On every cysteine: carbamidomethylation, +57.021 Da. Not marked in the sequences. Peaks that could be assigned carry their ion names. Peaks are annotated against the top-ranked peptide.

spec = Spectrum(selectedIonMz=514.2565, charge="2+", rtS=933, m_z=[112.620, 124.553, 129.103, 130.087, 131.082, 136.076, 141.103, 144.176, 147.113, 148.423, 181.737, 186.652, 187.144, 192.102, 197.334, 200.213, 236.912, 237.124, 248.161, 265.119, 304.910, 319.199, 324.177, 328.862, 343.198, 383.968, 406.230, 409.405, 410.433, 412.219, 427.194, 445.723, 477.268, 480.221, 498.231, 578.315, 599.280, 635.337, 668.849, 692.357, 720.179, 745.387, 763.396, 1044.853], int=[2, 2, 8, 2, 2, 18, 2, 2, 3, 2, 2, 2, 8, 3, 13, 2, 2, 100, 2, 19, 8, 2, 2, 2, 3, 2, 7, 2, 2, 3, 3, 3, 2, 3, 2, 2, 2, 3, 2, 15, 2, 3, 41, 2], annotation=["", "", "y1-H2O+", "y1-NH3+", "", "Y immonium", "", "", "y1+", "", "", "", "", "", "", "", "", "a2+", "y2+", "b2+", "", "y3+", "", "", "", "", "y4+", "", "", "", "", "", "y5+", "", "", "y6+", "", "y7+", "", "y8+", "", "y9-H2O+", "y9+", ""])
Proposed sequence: TYAGGTASATK (99%)
PTMs: none
Bond coverage: 9 of 10
Source protein: Isoform 5 of Calpastatin (CAST, P20810-5)

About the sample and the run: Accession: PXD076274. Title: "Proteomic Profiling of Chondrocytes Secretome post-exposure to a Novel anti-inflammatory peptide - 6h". The material is from Homo sapiens. Sample conditions: strain: SW1353. Digestion was done with trypsin. The mass spectrometer used for acquisition was Q Exactive HF.